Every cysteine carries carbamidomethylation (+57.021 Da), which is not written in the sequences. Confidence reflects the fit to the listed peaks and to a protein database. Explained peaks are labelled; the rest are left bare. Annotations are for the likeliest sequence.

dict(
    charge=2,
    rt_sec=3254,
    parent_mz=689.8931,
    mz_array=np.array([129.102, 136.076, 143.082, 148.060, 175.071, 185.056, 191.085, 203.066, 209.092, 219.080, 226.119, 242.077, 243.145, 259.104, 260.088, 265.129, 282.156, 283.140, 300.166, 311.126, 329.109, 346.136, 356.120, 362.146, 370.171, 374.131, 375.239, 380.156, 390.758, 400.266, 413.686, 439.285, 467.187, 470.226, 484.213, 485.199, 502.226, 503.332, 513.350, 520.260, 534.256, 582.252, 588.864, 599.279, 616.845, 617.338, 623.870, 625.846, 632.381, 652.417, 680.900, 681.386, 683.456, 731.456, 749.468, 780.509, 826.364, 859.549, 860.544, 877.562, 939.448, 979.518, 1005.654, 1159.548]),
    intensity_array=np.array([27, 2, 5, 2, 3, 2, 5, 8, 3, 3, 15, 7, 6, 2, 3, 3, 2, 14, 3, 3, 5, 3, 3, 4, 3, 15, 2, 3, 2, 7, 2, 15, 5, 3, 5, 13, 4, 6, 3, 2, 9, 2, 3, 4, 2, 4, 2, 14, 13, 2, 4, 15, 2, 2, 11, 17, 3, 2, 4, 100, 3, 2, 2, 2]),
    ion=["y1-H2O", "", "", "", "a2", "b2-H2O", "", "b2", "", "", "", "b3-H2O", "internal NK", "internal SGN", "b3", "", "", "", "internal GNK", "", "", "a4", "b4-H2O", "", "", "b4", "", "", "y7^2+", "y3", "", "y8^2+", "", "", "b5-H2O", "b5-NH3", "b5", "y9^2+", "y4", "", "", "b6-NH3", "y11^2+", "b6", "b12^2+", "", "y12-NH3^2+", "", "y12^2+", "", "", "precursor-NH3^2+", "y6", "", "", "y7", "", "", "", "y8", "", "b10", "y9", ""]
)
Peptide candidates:
#1 DSGNKPPGLLPRK [firm]
Modifications: none
Molecular formula: C60H103N19O18
Mass error: -0.9 ppm
Share of listed intensity explained: 68%
Bonds covered: 10 of 12
From protein: Glutathione S-transferase kappa 1 (GSTK1, Q9Y2Q3)
Residues: 50-62
Organism: Homo sapiens
Measured neutral mass: 1377.772 Da
Order taken from the database: G8-L9, P11-R12

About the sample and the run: Source species: Homo sapiens. Conditions of this sample: method: Q Exactive, LC-MS/MS. Proteins were proteolysed with trypsin. Fragmentation | HCD.